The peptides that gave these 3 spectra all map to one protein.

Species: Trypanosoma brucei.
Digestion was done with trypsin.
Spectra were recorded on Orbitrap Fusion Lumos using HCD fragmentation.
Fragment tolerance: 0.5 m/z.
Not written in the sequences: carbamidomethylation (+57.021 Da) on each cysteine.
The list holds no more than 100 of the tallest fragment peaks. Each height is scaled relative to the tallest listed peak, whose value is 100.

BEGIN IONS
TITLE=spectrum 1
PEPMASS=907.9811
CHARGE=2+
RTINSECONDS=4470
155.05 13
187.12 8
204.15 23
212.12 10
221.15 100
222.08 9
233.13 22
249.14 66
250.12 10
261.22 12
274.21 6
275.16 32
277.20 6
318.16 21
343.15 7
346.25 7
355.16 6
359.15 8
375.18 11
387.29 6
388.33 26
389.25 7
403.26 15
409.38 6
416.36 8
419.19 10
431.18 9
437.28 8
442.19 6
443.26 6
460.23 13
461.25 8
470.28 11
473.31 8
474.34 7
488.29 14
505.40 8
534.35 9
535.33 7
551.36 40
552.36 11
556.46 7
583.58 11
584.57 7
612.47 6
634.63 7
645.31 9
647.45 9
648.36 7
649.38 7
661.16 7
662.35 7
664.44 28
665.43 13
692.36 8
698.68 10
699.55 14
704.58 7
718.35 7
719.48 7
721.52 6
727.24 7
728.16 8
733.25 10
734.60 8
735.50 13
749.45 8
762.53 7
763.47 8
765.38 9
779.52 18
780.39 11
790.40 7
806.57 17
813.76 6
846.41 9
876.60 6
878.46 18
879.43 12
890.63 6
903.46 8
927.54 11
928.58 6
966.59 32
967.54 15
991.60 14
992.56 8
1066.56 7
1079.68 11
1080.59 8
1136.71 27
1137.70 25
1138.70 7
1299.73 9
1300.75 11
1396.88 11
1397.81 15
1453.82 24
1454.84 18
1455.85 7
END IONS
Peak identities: y2 = 204.15, y3 = 275.16, y4 = 388.33, y5 = 551.36, y6 = 664.44, y7 = 735.50, y8 = 806.57, y9 = 966.59, y10 = 1079.68, y11 = 1136.71, y12 = 1299.73, y13 = 1396.88, y14 = 1453.82, b2 = 249.14, b4 = 419.19, y2-17 = 187.12, y5-17 = 534.35, y6-17 = 647.45, b9-18 = 991.60, a2 = 221.15, a5 = 488.29, y4 M+1 = 389.25, y5 M+1 = 552.36, y6 M+1 = 665.43, y9 M+1 = 967.54, b9-18 M+1 = 992.56, y14 M+1 = 1454.84
Top candidate: TFIGPYGLCAALYLAGK
Conf.: confident, 99%

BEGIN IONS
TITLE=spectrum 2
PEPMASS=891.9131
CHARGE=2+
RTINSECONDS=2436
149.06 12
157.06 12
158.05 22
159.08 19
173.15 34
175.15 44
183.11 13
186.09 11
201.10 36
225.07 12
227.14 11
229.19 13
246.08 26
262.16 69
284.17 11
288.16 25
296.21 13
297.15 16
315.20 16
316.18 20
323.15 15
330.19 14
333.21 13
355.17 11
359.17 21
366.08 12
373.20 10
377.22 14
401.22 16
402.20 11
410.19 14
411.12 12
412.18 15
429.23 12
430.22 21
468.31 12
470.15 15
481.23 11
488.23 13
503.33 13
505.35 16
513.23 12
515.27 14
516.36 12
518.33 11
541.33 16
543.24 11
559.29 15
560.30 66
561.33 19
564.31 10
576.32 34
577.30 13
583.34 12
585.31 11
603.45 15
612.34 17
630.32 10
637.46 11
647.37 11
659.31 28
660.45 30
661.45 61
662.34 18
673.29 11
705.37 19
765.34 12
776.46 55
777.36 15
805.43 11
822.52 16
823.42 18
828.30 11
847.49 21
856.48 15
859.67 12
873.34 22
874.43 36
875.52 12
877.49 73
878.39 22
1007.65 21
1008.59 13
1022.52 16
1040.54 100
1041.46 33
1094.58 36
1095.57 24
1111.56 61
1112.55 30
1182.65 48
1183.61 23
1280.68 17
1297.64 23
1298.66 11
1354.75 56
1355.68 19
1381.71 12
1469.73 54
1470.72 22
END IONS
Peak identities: y1 = 175.15, y2 = 262.16, y3 = 377.22, y4 = 505.35, y5 = 576.32, y6 = 705.37, y7 = 776.46, y8 = 877.49, y9 = 1040.54, y10 = 1111.56, y11 = 1182.65, y12 = 1297.64, y13 = 1354.75, y14 = 1469.73, b2 = 201.10, b4 = 429.23, b10 = 1007.65, y4-17 = 488.23, y5-17 = 559.29, y9-18 = 1022.52, y10-17 = 1094.58, b2-18 = 183.11, b3-18 = 296.21, b5-18 = 468.31, b6-18 = 583.34, a2 = 173.15, a4 = 401.22, y5 M+1 = 577.30, y7 M+1 = 777.36, y8 M+1 = 878.39, b10 M+1 = 1008.59, y9 M+1 = 1041.46, y10-17 M+1 = 1095.57, y10 M+1 = 1112.55, y11 M+1 = 1183.61, y12 M+1 = 1298.66, y13 M+1 = 1355.68, y14 M+1 = 1470.72
Top candidate: LSIDGDAAYTAEAQDSR
Conf.: confident, 99%

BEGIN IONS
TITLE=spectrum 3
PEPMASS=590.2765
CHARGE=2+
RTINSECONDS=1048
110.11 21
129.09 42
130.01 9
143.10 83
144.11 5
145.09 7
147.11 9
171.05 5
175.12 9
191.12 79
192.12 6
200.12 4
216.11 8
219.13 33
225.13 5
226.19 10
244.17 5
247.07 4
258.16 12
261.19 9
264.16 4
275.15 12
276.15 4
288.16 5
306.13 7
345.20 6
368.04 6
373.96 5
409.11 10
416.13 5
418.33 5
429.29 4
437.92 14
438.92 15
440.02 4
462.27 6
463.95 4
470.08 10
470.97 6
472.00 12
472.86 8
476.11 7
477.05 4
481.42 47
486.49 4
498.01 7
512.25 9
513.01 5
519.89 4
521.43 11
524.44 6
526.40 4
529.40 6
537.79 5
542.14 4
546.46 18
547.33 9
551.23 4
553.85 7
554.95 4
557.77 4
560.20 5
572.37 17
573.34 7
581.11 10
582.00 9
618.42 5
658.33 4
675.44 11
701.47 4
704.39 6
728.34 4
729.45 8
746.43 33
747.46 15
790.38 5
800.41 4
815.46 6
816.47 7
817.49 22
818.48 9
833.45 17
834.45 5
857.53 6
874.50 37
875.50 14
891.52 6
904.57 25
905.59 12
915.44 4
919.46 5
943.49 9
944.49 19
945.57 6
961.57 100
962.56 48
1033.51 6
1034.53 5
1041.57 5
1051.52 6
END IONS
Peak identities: y1 = 147.11, y2 = 261.19, y4 = 546.46, y5 = 675.44, y6 = 746.43, y7 = 817.49, y8 = 874.50, y8^2 = 437.92, y9 = 961.57, y9^2 = 481.42, b2 = 219.13, b3 = 306.13, b8 = 790.38, b9 = 919.46, b10 = 1033.51, y1-18 = 129.09, y2-17 = 244.17, y4-17 = 529.40, y5-17 = 658.33, y6-18 = 728.34, y6-17 = 729.45, y7-17 = 800.41, y8-17 = 857.53, y9-18 = 943.49, y9-17 = 944.49, b3-18 = 288.16, b4-18 = 345.20, b5-18 = 416.13, a2 = 191.12, y6 M+1 = 747.46, y7 M+1 = 818.48, y8 M+1 = 875.50, y9-17 M+1 = 945.57, y9 M+1 = 962.56, b10 M+1 = 1034.53
Top candidate: SMSGAAERENK
Conf.: confident, 99%

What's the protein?
Prokaryotic-type class I peptide chain release factors domain-containing protein (Tb10.70.7440, Q38CG3).

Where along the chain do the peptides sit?
SMSGAAERENK (142-152), TFIGPYGLCAALYLAGK (440-456), LSIDGDAAYTAEAQDSR (514-530).

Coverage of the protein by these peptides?
45/632 residues (7%).